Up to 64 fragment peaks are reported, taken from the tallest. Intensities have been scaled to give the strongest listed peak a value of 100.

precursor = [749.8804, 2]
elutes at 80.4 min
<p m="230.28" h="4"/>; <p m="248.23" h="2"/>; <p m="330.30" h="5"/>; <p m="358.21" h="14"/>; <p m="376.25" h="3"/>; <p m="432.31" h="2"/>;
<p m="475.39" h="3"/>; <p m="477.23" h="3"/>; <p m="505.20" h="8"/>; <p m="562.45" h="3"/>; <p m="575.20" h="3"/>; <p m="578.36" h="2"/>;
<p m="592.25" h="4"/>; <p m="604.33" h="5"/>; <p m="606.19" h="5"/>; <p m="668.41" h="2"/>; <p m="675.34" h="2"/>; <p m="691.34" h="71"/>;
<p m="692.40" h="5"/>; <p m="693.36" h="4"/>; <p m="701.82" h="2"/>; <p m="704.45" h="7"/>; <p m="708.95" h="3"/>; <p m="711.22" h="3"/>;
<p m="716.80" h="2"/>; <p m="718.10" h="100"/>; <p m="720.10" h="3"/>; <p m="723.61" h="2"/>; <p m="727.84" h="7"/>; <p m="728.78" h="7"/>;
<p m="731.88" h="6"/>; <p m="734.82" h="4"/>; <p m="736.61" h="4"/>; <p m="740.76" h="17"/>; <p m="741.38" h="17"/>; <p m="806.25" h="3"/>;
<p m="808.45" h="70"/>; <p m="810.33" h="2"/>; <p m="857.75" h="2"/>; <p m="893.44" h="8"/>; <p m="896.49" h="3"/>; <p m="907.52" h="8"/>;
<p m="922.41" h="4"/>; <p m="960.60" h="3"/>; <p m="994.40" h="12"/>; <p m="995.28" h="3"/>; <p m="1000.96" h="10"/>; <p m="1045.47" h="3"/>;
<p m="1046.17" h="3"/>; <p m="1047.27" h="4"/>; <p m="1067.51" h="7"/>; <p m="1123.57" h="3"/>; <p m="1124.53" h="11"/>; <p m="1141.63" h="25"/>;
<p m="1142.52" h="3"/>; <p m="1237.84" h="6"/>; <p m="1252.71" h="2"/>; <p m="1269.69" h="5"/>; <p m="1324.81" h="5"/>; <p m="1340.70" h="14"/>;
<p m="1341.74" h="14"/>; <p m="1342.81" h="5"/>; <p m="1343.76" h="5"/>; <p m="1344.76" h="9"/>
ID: [+229.1629]-QFTSDVC[+57.0215]GLSR [99%]
Elemental formula: C60[13C]4H104N17[15N]O21S; Explained intensity: 49%; Bond coverage: 8 of 10; Order not fixed by the main ion series: L9-R11
Ion assignments:
mz,ion
432.31,y4
592.25,y5
691.34,y6
893.44,y8
994.40,y9
1141.63,y10
358.21,b1
505.20,b2
693.36,b4
808.45,b5
907.52,b6
1067.51,b7
1124.53,b8
575.20,y5-NH3
1123.57,y10-H2O
675.34,b4-H2O
330.30,a1
477.23,a2
578.36,a3
740.76,p-H2O++
692.40,y6 isotope
995.28,y9 isotope
1142.52,y10 isotope

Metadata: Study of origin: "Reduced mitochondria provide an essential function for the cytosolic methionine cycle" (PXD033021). Species of origin: Paratrimastix pyriformis. The peptides come from proteins digested with trypsin. Recorded with CID fragmentation (instrument: Orbitrap Fusion). MS2 resolution: low (0.5 m/z tolerance).